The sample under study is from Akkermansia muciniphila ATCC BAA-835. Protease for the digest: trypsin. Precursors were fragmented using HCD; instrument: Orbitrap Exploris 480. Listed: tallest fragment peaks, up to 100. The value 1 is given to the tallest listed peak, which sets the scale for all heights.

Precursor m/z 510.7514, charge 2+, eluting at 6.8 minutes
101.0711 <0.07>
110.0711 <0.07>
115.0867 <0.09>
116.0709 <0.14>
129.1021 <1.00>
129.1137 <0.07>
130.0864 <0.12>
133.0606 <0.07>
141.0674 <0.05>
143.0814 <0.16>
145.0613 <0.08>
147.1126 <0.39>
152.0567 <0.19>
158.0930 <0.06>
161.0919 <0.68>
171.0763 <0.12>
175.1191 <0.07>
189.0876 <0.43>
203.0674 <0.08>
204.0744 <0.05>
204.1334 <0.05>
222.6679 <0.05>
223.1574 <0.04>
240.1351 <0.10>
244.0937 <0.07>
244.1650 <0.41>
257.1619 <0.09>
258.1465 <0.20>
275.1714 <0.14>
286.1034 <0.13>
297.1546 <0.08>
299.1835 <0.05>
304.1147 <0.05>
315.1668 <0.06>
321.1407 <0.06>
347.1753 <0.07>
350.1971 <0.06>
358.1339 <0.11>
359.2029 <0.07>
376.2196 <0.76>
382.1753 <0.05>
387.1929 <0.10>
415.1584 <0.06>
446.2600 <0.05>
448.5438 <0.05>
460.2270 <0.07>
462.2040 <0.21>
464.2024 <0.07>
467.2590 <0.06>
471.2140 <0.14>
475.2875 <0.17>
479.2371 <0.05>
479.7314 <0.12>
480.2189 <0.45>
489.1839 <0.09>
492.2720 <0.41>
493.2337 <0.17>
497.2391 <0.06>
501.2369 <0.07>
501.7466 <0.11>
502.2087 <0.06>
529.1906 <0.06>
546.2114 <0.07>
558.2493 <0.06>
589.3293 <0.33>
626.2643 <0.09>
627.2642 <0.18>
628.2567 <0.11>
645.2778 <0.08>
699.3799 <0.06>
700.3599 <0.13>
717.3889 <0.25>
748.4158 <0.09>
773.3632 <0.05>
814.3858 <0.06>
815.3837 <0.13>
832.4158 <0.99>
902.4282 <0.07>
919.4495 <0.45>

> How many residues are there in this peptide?
It has 9 residues.

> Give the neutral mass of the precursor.
Taking the proton mass 1.00728 off the m/z and then multiplying by 2 gives 1019.488 Da.

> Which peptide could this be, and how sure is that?
TSDQNVTQK
Match confidence: confident

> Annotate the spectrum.
129.1021 y1-H2O; 832.4158 y7; 376.2196 y3; 161.0919 a2; 919.4495 y8; 189.0876 b2; 147.1126 y1; 589.3293 y5; 717.3889 y6; 258.1465 y2-NH3; 475.2875 y4; 275.1714 y2; 286.1034 b3-H2O; 815.3837 y7-NH3; 700.3599 y6-NH3; 130.0864 y1-NH3; 171.0763 b2-H2O; 501.7466 p-H2O 2+; 628.2567 b6-NH3; 358.1339 internal DQN; 257.1619 y2-H2O; 645.2778 b6; 203.0674 internal SD; 297.1546 internal NVT-H2O; 460.2270 y8 2+; 244.0937 internal DQ; 101.0711 imm Q; 546.2114 b5; 359.2029 y6 2+; 902.4282 y8-NH3; 699.3799 y6-H2O; 529.1906 b5-NH3; 315.1668 internal NVT; 350.1971 y6-H2O 2+; 304.1147 b3

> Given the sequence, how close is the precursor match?
A theoretical m/z of 510.7515 puts the error at -0.1 ppm.